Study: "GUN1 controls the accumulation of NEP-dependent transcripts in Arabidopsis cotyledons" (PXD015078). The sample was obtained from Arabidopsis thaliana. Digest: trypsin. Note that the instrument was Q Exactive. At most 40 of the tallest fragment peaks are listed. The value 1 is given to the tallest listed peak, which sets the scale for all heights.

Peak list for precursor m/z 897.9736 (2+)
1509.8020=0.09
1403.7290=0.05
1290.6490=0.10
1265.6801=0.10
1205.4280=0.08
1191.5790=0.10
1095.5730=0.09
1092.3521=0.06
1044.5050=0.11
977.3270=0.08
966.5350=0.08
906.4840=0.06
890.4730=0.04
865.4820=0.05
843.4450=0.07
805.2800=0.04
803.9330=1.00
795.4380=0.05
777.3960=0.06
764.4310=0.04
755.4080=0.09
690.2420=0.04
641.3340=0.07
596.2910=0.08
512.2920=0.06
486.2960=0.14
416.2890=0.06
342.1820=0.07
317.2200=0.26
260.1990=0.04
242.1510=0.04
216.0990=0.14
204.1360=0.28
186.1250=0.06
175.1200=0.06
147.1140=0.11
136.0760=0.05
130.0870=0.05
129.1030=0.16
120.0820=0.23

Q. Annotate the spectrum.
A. y1 +K at 147.1140, y2 +G at 204.1360, y3 +L at 317.2200, y4 +V at 416.2890, y7 +SNF at 764.4310, y8 +T at 865.4820, y9 +T at 966.5350, y10 +E at 1095.5730, y12 +GL at 1265.6801, y14 +PF at 1509.8020, y14(2+) at 755.4080, y15(2+) +P at 803.9330, y1-H2O at 129.1030, y1-NH3 at 130.0870, y2-H2O at 186.1250, int(PPF) at 342.1820, int(PPFGL) at 512.2920, int(PPFGLE) at 641.3340, Imm-F at 120.0820

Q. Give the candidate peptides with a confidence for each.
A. TSPPFGLETTSNFVLGK - near certain, 99%

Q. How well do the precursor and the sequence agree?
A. The calculated m/z equals 897.9673; accordingly, the error equals +7.1 ppm.